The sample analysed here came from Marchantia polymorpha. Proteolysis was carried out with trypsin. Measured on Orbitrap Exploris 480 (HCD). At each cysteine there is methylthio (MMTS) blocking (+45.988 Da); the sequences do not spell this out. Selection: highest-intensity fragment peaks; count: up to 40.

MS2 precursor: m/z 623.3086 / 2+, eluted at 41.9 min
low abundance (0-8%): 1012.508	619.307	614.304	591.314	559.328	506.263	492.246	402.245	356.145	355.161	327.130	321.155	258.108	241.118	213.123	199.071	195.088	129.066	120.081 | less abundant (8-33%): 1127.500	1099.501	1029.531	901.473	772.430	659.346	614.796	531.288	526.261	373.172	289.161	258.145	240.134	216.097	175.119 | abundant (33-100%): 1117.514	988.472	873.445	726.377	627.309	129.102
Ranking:
1. KEDFVTSTYR | 0.99
PTMs: none
Calculated mass: 1244.6037 Da
Mass error: -0.9 ppm
Intensity explained: 64%
Backbone bonds with an ion: 7 of 9
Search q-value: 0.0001
Protein match: Pyruvate dehydrogenase E1 component subunit alpha (AXG93_1052s1020, A0A176VU04)
Taxon: Marchantia polymorpha
Observed mass: 1244.603 Da
Peak assignments: immonium F = 120.081 | y1 = 175.119 | b2-H2O = 240.134 | b2-NH3 = 241.118 | b2 = 258.145 | y2-NH3 = 321.155 | b3-H2O = 355.161 | b3-NH3 = 356.145 | b3 = 373.172 | y4 = 526.261 | a5 = 591.314 | p-H2O^2+ = 614.304 | p-NH3^2+ = 614.796 | b5 = 619.307 | y5 = 627.309 | y6 = 726.377 | y7 = 873.445 | y8 = 988.472 | y9-H2O = 1099.501 | y9 = 1117.514